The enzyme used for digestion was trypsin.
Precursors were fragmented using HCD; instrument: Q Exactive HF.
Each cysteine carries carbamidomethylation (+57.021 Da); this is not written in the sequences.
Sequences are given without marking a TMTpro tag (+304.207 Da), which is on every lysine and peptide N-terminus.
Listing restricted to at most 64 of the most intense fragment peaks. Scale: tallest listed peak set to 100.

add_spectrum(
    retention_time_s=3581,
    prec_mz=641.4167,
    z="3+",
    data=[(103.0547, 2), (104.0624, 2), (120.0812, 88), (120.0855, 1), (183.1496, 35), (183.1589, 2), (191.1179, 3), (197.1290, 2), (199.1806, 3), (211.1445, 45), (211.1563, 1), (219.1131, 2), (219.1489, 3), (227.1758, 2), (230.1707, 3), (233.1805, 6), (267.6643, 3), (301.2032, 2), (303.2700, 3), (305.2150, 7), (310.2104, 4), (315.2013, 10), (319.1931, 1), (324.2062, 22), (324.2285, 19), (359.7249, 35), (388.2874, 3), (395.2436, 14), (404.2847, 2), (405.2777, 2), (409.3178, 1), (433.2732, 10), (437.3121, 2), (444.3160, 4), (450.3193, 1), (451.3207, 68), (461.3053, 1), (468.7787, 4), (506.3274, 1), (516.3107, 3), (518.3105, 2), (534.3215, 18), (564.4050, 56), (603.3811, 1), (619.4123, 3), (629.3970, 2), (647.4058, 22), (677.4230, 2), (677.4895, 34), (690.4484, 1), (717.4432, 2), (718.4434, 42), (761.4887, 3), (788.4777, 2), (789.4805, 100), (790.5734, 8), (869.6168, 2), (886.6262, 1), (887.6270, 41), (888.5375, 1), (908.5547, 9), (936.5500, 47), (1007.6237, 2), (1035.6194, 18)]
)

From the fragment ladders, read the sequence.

A precursor at m/z 641.4167 with charge 3+ means a neutral mass of 1921.228 Da.

The y series goes from the C-terminus, and its starting value is water plus a proton (19.018):
y1 451.3207: +432.3029 = K(+304.21)
y2 564.4050: +113.0843 = L/I
y3 677.4895: +113.0845 = L/I
y4 790.5734: +113.0839 = L/I
y5 887.6270: +97.0536 = P
From the last y ion up to MH+: 1034.61 = a gap of unknown composition

Starting from a proton (1.007), the b series reads from the N-terminus:
b1 433.2732: +432.2659 = Q with the terminal +304.21
b2 534.3215: +101.0483 = T
b3 647.4058: +113.0843 = L/I
b4 718.4434: +71.0376 = A
b5 789.4805: +71.0371 = A
b6 936.5500: +147.0695 = F
b7 1035.6194: +99.0694 = V

So the match is QTLAAFVPLLLK, and its mass works out to 1921.226 Da. Caveat: nothing in these steps tells L from I.

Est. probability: 99%
Peak annotations:
* 120.0812 = immonium F
* 183.1496 = internal-PL-CO
* 191.1179 = internal-AF-CO
* 197.1290 = internal-VP
* 199.1806 = internal-LL-CO
* 211.1445 = internal-PL
* 219.1131 = internal-AF
* 227.1758 = internal-LL
* 305.2150 = cleaved tag
* 310.2104 = internal-VPL
* 324.2285 = internal-PLL
* 405.2777 = a(1)
* 433.2732 = b(1)
* 437.3121 = internal-PLLL
* 444.3160 = y(5)^2
* 451.3207 = y(1)
* 506.3274 = a(2)
* 516.3107 = b(2)-H2O
* 534.3215 = b(2)
* 564.4050 = y(2)
* 619.4123 = a(3)
* 629.3970 = b(3)-H2O
* 647.4058 = b(3)
* 677.4895 = y(3)
* 690.4484 = a(4)
* 718.4434 = b(4)
* 761.4887 = a(5)
* 789.4805 = b(5)
* 790.5734 = y(4)
* 887.6270 = y(5)
* 908.5547 = a(6)
* 936.5500 = b(6)
* 1007.6237 = a(7)
* 1035.6194 = b(7)